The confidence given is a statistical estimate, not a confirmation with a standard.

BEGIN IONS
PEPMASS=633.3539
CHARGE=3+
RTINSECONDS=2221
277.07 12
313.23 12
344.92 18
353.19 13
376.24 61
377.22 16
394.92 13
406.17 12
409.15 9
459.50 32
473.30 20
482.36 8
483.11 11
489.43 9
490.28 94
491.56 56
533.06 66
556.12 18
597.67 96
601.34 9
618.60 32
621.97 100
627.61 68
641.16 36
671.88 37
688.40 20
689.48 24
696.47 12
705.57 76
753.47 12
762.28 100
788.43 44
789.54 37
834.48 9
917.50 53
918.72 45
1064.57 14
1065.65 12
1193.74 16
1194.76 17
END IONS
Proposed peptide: [+229.1629]-AQFLVEFESQNK[+229.1629]
Conf.: confident, 99%
Modified residues: a TMT 6/10/11-plex tag on the N-terminus and a TMT 6/10/11-plex tag on K12 | Molecular formula: C81[13C]8H138N18[15N]2O25 | Theoretical neutral mass: 1897.0351 Da | Matched intensity: 69% | Bond coverage: 8 of 11 | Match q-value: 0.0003 | Protein match: DNA excision repair protein ERCC-6-like (ERCC6L, Q2NKX8) | Location: 704-715 | Organism: Homo sapiens | Observed mass: 1897.040 Da | Residues the ladder does not order: A1-L4
Ion assignments: 353.19 -> y4++; 376.24 -> y1; 377.22 -> y1 13C; 394.92 -> b5++; 459.50 -> b6++; 473.30 -> y2-NH3; 482.36 -> y6-H2O++; 490.28 -> y2; 491.56 -> y6++; 533.06 -> b7++; 556.12 -> y7++; 597.67 -> b8++; 601.34 -> y3-NH3; 618.60 -> y3; 627.61 -> precursor-H2O+++; 641.16 -> b9++; 688.40 -> y4-NH3; 689.48 -> b4; 762.28 -> b11++; 788.43 -> b5; 834.48 -> y5; 917.50 -> b6; 1064.57 -> b7; 1065.65 -> b7 13C; 1193.74 -> b8

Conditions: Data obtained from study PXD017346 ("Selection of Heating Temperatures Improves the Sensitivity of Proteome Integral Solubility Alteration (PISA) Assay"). The biological material was derived from Homo sapiens. Experimental condition: material: cell line lysate. Enzyme used for proteolysis: trypsin. Which instrument and fragmentation? Orbitrap Fusion and CID. MS2 resolution: low (0.5 m/z tolerance).